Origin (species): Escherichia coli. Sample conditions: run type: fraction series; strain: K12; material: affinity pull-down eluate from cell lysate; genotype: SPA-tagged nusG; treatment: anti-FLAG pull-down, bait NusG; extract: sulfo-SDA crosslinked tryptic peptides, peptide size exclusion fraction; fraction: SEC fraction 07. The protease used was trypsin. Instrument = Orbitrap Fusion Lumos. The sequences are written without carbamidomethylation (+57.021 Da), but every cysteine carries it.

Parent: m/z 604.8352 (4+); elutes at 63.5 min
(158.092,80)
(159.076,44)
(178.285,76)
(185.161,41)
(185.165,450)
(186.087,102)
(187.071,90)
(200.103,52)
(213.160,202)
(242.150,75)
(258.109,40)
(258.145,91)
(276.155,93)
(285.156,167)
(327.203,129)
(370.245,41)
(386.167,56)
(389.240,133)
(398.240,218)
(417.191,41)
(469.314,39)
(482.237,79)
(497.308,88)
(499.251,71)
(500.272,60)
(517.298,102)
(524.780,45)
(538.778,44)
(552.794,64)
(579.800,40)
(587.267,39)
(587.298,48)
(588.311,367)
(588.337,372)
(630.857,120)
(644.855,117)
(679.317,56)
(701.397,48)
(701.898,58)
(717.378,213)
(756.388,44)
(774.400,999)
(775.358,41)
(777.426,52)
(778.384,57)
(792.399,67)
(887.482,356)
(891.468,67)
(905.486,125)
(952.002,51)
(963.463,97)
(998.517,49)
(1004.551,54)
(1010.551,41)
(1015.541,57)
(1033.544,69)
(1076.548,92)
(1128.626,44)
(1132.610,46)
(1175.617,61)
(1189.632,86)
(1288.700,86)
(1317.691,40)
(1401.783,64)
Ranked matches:
- LVNAVQQDVHAILQLGEAQIEK, 0.99
Chemical formula: C106H178N30O34 | Mass error: -0.2 ppm | Intensity explained: 77% | Backbone bonds with an ion: 15 of 21 | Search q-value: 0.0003 | Protein: RNA polymerase-associated protein RapA (rapA, P60241) | Residues: 876-897 | Observed mass: 2415.312 Da | Stretches of unproven order: L1-V2, Q6-H10, E21-K22
Annotated peaks:
- 158.092: internal NA-CO
- 159.076: internal GE-CO
- 185.165: a2+
- 186.087: internal NA
- 187.071: internal GE
- 200.103: internal AQ
- 213.160: b2+
- 242.150: internal LQ
- 258.109: internal GEA
- 258.145: y2-H2O+
- 276.155: y2+
- 285.156: internal VNA
- 327.203: b3+
- 370.245: a4+
- 386.167: internal GEAQ
- 389.240: y3+
- 398.240: b4+
- 469.314: a5+
- 497.308: b5+
- 500.272: y4-NH3+
- 517.298: y4+
- 552.794: b10++
- 579.800: b11-NH3++
- 588.311: b11++
- 588.337: y5+
- 644.855: b12++
- 701.397: b13++
- 701.898: b13++ iso1
- 717.378: y6+
- 756.388: y7-H2O+
- 774.400: y7+
- 887.482: y8+
- 952.002: y17-NH3++
- 998.517: y9-NH3+
- 1015.541: y9+
- 1128.626: y10+
- 1175.617: b11+
- 1288.700: b12+
- 1401.783: b13+